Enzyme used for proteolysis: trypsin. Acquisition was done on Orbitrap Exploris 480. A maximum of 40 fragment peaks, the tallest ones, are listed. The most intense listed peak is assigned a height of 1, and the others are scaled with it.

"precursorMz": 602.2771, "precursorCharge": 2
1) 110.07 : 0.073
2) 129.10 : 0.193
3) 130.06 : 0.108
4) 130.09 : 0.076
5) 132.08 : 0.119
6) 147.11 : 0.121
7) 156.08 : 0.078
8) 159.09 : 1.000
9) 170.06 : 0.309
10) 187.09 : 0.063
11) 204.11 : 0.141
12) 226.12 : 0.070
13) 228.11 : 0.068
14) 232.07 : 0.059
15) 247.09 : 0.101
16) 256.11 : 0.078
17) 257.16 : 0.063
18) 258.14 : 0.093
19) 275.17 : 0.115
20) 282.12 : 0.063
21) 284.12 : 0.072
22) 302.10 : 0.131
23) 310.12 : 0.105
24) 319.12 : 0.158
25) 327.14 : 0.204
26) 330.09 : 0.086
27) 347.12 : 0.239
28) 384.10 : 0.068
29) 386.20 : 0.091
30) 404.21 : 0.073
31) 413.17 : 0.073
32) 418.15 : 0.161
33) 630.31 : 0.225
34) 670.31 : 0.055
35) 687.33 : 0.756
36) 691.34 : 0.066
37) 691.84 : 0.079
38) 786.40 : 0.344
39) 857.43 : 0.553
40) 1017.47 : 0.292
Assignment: WC(cam)AVGPEEQK
Probability: 0.99
Modifications: carbamidomethylation on C2
Calculated mass: 1202.5390 Da
Precursor mass error: +0.5 ppm
Share of listed intensity explained: 71%
Cleavages seen: 8 of 9
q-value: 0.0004
Measured neutral mass: 1202.540 Da
Termini: one end was not made by the enzyme
Annotated peaks: 159.09: imm W, 687.33: y6, 857.43: y8, 786.40: y7, 1017.47: y9, 347.12: b2, 630.31: y5, 129.10: y1-H2O, 418.15: b3, 319.12: a2, 147.11: y1, 275.17: y2, 258.14: y2-NH3, 386.20: y3-H2O, 130.09: y1-NH3, 404.21: y3, 413.17: internal GPEE, 284.12: internal GPE, 257.16: y2-H2O, 232.07: internal C(cam)A, 670.31: y6-NH3